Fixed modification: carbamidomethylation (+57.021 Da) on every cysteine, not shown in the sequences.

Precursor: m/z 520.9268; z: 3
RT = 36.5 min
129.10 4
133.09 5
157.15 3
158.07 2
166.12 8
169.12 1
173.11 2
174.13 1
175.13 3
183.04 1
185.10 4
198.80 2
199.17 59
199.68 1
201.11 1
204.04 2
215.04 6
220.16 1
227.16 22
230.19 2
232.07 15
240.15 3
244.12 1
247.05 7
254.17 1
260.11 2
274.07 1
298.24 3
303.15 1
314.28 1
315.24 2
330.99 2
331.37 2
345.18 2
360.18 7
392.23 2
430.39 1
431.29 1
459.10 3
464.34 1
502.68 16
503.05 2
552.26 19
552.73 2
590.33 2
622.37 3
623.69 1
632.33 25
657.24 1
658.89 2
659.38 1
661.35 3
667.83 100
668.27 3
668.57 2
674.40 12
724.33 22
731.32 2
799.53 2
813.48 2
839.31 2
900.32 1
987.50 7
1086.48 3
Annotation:
  175.13 y1 +R
  232.07 y2 +G
  674.40 y6
  459.10 y8^2+ +SR
  502.68 y9^2+ +S
  552.26 y10^2+ +V
  632.33 y11^2+ +C
  667.83 y12^2+ +A
  724.33 y13^2+ +L
  227.16 b2 +LL
  298.24 b3 +A
  157.15 y1-18
  215.04 y2-17
  987.50 y9-17
  1086.48 y10-17
  658.89 y12-18^2+
  199.17 a2
Plausible peptides:
1) LLACVSSRPGQCGR (99%)
Molecular formula: C62H109N23O20S2
From protein: 40S ribosomal protein S8 (AB1Y20_020373, A0AB34JWR5)
Residues: 170-183
Neutral mass: 1559.759 Da
Order taken from the database: S7-R8, P9-C12

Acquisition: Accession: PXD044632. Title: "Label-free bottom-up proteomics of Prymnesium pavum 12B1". Biological source: Prymnesium parvum. The sample: strain: 12B1; material: lyophilized cell pellet; extract: tryptic peptides (urea/SDS lysate). Proteolytic enzyme: trypsin. Measured on Orbitrap Fusion (HCD). MS2 resolution: low (0.5 m/z tolerance).